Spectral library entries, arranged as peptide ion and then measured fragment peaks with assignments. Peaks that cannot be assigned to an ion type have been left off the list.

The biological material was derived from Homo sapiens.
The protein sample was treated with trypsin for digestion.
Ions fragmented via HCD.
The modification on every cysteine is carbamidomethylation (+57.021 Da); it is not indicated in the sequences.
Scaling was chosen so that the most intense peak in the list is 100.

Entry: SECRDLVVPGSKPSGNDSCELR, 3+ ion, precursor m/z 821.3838
175.119[8] (y1),
198.123[9] (int. SK-H2O),
216.133[14] (int. SK),
242.113[14] (int. PGS),
288.201[12] (y2),
370.207[51] (int. PGSK),
567.744[28] (y10++),
664.305[18] (y5),
752.343[31] (y14++),
752.844[36] (y14++ isotope),
761.333[6] (b6),
815.712[12] (parent-NH3+++),
860.392[31] (b7),
931.463[19] (a8),
950.411[7] (y8),
959.458[84] (b8),
1037.431[13] (y9),
1113.541[7] (b10),
1134.479[100] (y10),
1200.560[13] (b11),
1328.651[12] (b12),
1329.653[14] (b12 isotope),
1503.671[10] (y14)
Confidence: high

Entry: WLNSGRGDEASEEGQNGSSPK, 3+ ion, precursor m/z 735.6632
102.055[14] (imm E),
129.102[12] (y1-H2O),
159.091[64] (imm W),
244.165[39] (y2),
272.175[100] (a2),
300.170[20] (b2),
331.197[17] (y3),
414.213[7] (b3),
475.251[13] (y5),
587.263[6] (b11++),
589.290[18] (y6),
642.781[7] (b12-H2O++),
716.298[15] (b13++),
729.993[6] (parent-NH3+++),
730.328[13] (parent-NH3+++ isotope),
774.369[56] (y8),
896.385[20] (y18++),
903.416[35] (y9),
944.403[17] (y19-H2O++),
944.896[26] (y19-NH3++),
953.410[88] (y19++),
1000.950[7] (y20-H2O++),
1009.957[42] (y20++),
1015.449[11] (b9),
1032.457[7] (y10),
1086.481[6] (b10),
1119.482[16] (y11)
Confidence: high

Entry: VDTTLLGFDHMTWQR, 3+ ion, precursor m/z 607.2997
110.072[20] (imm H),
120.081[12] (imm F),
175.119[22] (y1),
187.108[28] (a2),
215.103[44] (b2),
215.139[10] (int. TL),
429.706[16] (y6++),
489.257[10] (y3),
560.754[10] (y8++),
589.265[85] (y9++),
590.305[20] (y4),
645.807[100] (y10++),
702.349[51] (y11++),
721.346[22] (y5),
752.873[37] (y12++),
803.398[46] (y13++),
851.903[15] (y14-H2O++),
852.406[29] (y14-H2O++ isotope),
858.406[22] (y6),
860.910[34] (y14++),
861.413[52] (y14++ isotope),
973.433[18] (y7),
1120.495[9] (y8),
1177.523[45] (y9),
1290.602[15] (y10)
Confidence: high

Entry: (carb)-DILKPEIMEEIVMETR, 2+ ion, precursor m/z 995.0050
227.103[4] (int. PE),
242.186[13] (int. LK),
244.129[5] (a2),
272.124[46] (b2),
276.167[8] (y2),
340.187[4] (int. PEI),
385.208[6] (b3),
729.315[5] (int. PEIMEE),
748.398[4] (y6),
802.905[5] (y13++),
877.445[4] (y7),
1006.490[4] (y8),
1137.529[8] (y9),
1250.613[8] (y10),
1379.658[5] (y11),
1476.708[100] (y12),
1604.805[9] (y13)
Confidence: high

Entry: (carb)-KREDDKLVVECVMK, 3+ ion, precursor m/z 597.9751
129.103[100] (y1-H2O),
130.086[22] (y1-NH3),
133.043[17] (imm C(cam)),
147.113[34] (y1),
278.154[10] (y2),
389.149[14] (int. VEC),
399.690[14] (b6-NH3++),
455.742[10] (b7-H2O++),
456.235[14] (b7-NH3++),
464.747[11] (b7++),
537.251[24] (y4),
555.258[63] (b4-NH3),
572.279[10] (b4),
666.290[18] (y5),
670.278[18] (b5-NH3),
687.300[17] (b5),
765.362[37] (y6),
864.431[23] (y7)
Confidence: high